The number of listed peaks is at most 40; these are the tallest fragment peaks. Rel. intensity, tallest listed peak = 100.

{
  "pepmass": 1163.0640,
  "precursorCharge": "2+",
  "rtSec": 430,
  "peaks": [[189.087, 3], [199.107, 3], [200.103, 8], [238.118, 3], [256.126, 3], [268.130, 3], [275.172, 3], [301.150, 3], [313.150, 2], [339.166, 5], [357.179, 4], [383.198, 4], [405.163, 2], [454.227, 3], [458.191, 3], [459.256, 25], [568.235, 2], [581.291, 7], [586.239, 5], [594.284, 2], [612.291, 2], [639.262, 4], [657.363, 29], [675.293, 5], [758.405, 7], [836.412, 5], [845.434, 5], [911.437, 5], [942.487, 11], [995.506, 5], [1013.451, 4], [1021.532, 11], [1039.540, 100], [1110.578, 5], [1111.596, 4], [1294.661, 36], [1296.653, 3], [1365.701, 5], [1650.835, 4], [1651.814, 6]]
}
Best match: AQTSTDAPTSAPSAPPSTPTPSAGK (prob. 99%)
Error: +0.1 ppm
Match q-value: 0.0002
Identified fragments: 189.087 is int(TS); 199.107 is int(PT); 200.103 is b2; 275.172 is y3; 301.150 is b3; 313.150 is int(PSAG); 357.179 is int(APTS); 405.163 is int(TSTD); 454.227 is int(PTSAP); 459.256 is y5; 581.291 is int(PPSTPT); 657.363 is y7; 675.293 is b7; 758.405 is y8; 845.434 is y9; 942.487 is y10; 1013.451 is b11-H2O; 1021.532 is y11-H2O; 1039.540 is y11; 1110.578 is y12; 1294.661 is y14; 1365.701 is y15; 1650.835 is y18

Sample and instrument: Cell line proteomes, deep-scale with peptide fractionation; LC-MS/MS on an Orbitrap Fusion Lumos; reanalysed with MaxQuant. Protease used: trypsin. The peptides were measured on Orbitrap Fusion Lumos.